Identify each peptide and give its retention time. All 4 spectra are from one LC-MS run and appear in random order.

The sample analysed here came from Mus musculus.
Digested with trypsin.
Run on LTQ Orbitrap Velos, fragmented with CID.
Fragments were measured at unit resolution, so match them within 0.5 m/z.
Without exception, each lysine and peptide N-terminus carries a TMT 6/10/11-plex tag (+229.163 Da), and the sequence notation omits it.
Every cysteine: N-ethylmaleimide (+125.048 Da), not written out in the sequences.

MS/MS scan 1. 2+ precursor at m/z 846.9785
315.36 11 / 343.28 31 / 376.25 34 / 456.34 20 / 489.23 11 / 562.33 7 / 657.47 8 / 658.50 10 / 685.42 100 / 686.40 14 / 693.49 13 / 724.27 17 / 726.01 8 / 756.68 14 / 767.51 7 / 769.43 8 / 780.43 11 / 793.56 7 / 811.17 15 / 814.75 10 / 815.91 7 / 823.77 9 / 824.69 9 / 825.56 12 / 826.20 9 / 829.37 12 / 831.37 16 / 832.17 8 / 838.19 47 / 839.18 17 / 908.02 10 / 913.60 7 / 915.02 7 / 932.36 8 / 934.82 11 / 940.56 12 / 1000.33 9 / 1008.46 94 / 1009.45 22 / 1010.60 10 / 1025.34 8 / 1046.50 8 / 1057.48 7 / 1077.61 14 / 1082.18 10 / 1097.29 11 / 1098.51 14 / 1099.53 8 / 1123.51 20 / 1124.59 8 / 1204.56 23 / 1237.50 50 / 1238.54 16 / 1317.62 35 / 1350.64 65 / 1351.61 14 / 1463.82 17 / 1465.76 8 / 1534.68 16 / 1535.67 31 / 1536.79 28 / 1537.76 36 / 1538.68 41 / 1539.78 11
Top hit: IINDCSGFIK
Estimated confidence: 99%
Ions assigned:
| m/z | ion |
|---|---|
| 685.42 | b4 |
| 1008.46 | y6 |
| 1350.64 | y9 |
| 1237.50 | y8 |
| 838.19 | precursor-H2O^2+ |
| 1317.62 | b9 |
| 376.25 | y1 |
| 343.28 | b1 |
| 1204.56 | b8 |
| 1009.45 | y6 13C |
| 456.34 | b2 |
| 1123.51 | y7 |
| 1238.54 | y8 13C |
| 686.40 | b4 13C |
| 1351.61 | y9 13C |
| 693.49 | y4 |
| 489.23 | y2 |
| 780.43 | y5 |
| 315.36 | a1 |
| 1000.33 | b6 |
| 657.47 | a4 |
| 1124.59 | y7 13C |
| 1057.48 | b7 |
| 913.60 | b5 |
| 562.33 | y7^2+ |
RT: 75.6 min

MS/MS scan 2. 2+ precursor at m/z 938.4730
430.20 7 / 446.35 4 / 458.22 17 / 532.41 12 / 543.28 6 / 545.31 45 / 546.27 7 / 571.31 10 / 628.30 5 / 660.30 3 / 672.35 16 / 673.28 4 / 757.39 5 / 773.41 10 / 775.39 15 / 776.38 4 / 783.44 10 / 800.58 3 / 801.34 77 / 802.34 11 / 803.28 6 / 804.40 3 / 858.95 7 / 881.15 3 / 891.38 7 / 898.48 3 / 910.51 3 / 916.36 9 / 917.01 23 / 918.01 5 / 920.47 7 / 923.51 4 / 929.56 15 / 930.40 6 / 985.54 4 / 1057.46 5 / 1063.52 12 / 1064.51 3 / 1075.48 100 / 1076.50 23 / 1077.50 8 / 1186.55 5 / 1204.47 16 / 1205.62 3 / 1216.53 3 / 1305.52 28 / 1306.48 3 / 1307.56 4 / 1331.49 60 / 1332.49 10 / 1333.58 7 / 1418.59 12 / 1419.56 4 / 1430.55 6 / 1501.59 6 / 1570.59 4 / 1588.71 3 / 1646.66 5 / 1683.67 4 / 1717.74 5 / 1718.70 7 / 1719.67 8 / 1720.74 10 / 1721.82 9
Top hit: CLTEPSSGSDVASIR
Estimated confidence: 99%
Ions assigned:
| m/z | ion |
|---|---|
| 1075.48 | y11 |
| 801.34 | b4 |
| 1331.49 | b10 |
| 545.31 | y5 |
| 1305.52 | y13 |
| 1076.50 | y11 13C |
| 458.22 | b1 |
| 1204.47 | y12 |
| 672.35 | b3 |
| 929.56 | precursor-H2O^2+ |
| 1418.59 | y14 |
| 802.34 | b4 13C |
| 571.31 | b2 |
| 783.44 | b4-H2O |
| 1332.49 | b10 13C |
| 773.41 | a4 |
| 430.20 | a1 |
| 546.27 | y5 13C |
| 891.38 | y9 |
| 543.28 | a2 |
| 1501.59 | b12 |
| 1430.55 | b11 |
| 1186.55 | y12-H2O |
| 1057.46 | y11-H2O |
| 985.54 | b6 |
| 673.28 | b3 13C |
| 1683.67 | b14-H2O |
| 1570.59 | b13-H2O |
| 1419.56 | y14 13C |
| 1216.53 | b9 |
| 1306.48 | y13 13C |
| 660.30 | y6 |
| 1588.71 | b13 |
| 1205.62 | y12 13C |
| 898.48 | b5 |
RT: 39.4 min

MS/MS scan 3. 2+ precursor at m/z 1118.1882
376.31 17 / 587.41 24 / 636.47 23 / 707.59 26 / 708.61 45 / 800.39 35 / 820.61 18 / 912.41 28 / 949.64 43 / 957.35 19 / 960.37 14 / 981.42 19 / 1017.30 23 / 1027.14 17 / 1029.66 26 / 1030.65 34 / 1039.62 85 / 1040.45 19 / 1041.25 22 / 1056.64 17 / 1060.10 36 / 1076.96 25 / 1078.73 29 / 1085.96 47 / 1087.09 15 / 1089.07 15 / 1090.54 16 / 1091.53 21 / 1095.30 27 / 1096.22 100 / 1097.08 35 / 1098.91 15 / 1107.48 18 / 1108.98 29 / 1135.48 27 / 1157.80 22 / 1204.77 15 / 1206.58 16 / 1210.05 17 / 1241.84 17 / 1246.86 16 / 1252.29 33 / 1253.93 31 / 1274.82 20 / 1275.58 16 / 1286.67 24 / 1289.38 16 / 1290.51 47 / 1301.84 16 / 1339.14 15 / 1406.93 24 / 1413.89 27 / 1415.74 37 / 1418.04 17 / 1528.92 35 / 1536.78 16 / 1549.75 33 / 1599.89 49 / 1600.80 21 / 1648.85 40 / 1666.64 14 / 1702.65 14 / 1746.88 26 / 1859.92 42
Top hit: KVE[Methyl]SLQEEIAFLK
Estimated confidence: 90%
Ions assigned:
| m/z | ion |
|---|---|
| 1599.89 | b10 |
| 708.61 | b8^2+ |
| 949.64 | y6 |
| 1859.92 | b12 |
| 1648.85 | y12 |
| 1415.74 | b8 |
| 1528.92 | b9 |
| 800.39 | b10^2+ |
| 1549.75 | y11 |
| 1078.73 | y7 |
| 1108.98 | precursor-H2O^2+ |
| 707.59 | y4 |
| 1746.88 | b11 |
| 1029.66 | b5 |
| 587.41 | b1 |
| 1406.93 | y10 |
| 1286.67 | b7 |
| 636.47 | y3 |
| 1157.80 | b6 |
| 1600.80 | b10 13C |
| 820.61 | y5 |
| 376.31 | y1 |
| 1206.58 | y8 |
RT: 82.3 min

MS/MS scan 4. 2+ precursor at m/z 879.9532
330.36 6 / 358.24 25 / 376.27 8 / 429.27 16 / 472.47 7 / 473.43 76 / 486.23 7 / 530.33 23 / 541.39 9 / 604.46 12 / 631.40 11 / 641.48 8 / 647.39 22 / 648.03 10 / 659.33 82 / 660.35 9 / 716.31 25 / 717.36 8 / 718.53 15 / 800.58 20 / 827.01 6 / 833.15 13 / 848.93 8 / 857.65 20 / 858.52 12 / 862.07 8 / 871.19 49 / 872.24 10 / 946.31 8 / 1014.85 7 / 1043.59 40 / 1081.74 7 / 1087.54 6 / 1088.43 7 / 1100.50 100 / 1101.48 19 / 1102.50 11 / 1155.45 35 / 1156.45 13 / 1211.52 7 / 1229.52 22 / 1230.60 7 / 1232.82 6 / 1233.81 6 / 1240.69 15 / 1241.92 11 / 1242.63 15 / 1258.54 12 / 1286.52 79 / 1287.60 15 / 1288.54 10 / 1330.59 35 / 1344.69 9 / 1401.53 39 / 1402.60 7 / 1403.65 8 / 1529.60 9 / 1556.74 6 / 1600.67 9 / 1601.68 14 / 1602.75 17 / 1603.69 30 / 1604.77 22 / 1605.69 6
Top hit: QATEGPCNMPK
Estimated confidence: 99%
Ions assigned:
| m/z | ion |
|---|---|
| 1100.50 | y7 |
| 659.33 | b4 |
| 1286.52 | b9 |
| 473.43 | y2 |
| 871.19 | precursor-H2O^2+ |
| 1043.59 | y6 |
| 1401.53 | y10 |
| 1330.59 | y9 |
| 1155.45 | b8 |
| 716.31 | b5 |
| 358.24 | b1 or y1-H2O |
| 530.33 | b3 |
| 1229.52 | y8 |
| 1101.48 | y7 13C |
| 429.27 | b2 |
| 718.53 | y4 |
| 1287.60 | b9 13C |
| 1156.45 | b8 13C |
| 1258.54 | a9 |
| 604.46 | y3 |
| 631.40 | a4 |
| 660.35 | b4 13C |
| 641.48 | b4-H2O |
| 946.31 | y5 |
| 376.27 | y1 |
| 717.36 | b5 13C |
| 1402.60 | y10 13C |
| 1211.52 | y8-H2O |
| 1230.60 | y8 13C |
RT: 26.2 min